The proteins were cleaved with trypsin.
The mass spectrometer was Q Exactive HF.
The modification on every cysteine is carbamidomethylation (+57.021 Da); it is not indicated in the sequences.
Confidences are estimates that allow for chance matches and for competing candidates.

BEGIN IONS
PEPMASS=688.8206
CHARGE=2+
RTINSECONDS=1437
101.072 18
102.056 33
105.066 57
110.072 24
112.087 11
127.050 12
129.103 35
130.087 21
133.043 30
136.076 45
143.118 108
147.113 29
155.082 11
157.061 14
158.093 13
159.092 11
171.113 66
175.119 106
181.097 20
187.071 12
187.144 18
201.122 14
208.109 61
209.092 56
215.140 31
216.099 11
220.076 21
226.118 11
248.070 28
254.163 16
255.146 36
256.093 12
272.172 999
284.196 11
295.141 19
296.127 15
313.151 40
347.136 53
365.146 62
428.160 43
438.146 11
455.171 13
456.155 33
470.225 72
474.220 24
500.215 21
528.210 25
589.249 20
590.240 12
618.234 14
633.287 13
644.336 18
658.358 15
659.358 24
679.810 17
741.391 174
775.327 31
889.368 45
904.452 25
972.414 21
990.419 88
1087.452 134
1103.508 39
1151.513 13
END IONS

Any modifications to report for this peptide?
No, nothing to report.

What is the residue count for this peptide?
Its length is 12 residues.

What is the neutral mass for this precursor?
Neutral mass = 2 × (m/z − 1.00728) = 1375.627 Da.

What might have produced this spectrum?
* SPQCYPGSLDPR (0.99)

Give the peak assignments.
175.119 → y1
272.172 → y2
644.336 → y6
741.391 → y7
904.452 → y8
313.151 → b3
158.093 → y1-NH3
254.163 → y2-H2O
255.146 → y2-NH3
295.141 → b3-H2O
296.127 → b3-NH3
455.171 → b4-H2O
456.155 → b4-NH3
618.234 → b5-H2O
1087.452 → b10-H2O
679.810 → p-H2O++
155.082 → int(PG)
201.122 → int(SL)
226.118 → int(PQ)
470.225 → int(PGSLD)
101.072 → immonium Q
112.087 → immonium R-NH3
133.043 → immonium C(cam)
136.076 → immonium Y

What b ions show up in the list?
b3.

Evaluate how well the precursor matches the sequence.
The mass error is +5.5 ppm, as the calculated m/z is 688.8168.

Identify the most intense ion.
Assignment for m/z 272.172: y2, i.e. the last 2 residues (PR), charge 1+.